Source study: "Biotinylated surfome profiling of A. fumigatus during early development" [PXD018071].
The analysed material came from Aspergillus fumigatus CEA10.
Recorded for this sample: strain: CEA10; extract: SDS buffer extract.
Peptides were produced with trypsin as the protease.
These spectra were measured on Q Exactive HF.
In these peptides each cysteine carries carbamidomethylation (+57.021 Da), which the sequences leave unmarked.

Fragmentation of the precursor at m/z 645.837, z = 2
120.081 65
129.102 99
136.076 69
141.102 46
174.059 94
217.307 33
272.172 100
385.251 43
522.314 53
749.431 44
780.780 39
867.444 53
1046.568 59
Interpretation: (ac)-MAPAENIHIPR
Confidence: confident
Modified residues: acetylation on the N-terminus
Molecular formula: C56H91N17O16S
Calculated monoisotopic mass: 1289.6550 Da
Share of listed intensity explained: 49%
Bond coverage: 6 of 10
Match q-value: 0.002
Precursor neutral mass: 1289.659 Da
Ion assignments:
120.081 65 ?
129.102 99 ?
136.076 69 ?
141.102 46 ?
174.059 94 b1
217.307 33 ?
272.172 100 y2
385.251 43 y3
522.314 53 y4
749.431 44 y6
780.780 39 ?
867.444 53 ?
1046.568 59 y9